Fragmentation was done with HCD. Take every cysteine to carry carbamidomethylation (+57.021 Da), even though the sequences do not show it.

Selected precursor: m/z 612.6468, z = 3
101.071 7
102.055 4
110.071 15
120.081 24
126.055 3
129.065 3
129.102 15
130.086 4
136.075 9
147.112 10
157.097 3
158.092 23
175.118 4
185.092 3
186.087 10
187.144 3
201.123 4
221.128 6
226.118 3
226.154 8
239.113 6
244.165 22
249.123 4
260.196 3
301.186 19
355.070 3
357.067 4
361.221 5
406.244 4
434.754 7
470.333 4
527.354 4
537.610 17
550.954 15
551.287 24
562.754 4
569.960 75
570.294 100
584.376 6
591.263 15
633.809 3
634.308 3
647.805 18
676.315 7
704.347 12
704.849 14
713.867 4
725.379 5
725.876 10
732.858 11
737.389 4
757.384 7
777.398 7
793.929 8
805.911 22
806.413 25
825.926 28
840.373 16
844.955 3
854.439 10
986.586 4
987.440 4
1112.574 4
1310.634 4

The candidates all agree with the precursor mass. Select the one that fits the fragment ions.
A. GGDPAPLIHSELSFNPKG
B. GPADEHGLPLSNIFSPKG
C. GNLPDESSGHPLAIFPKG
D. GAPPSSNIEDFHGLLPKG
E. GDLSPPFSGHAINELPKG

GAPPSSNIEDFHGLLPKG, candidate D. Matched fragment ions of the b and y series: 1 for A, 3 for B, 1 for C, 12 for D and 1 for E.

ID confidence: very high
Peak assignments: 570.29 -> y16^3+ 13C, 569.96 -> y16^3+, 806.41 -> y15^2+ 13C, 120.08 -> immonium F, 805.91 -> y15^2+, 301.19 -> y3, 537.61 -> y15^3+, 110.07 -> immonium H, 854.44 -> y16^2+, 757.38 -> y14^2+, 101.07 -> a2, 434.75 -> y8^2+, 584.38 -> y6, 361.22 -> y7^2+, 527.35 -> y5, 713.87 -> y13^2+, 1112.57 -> y10, 102.06 -> immonium E, 226.12 -> b3, 129.07 -> b2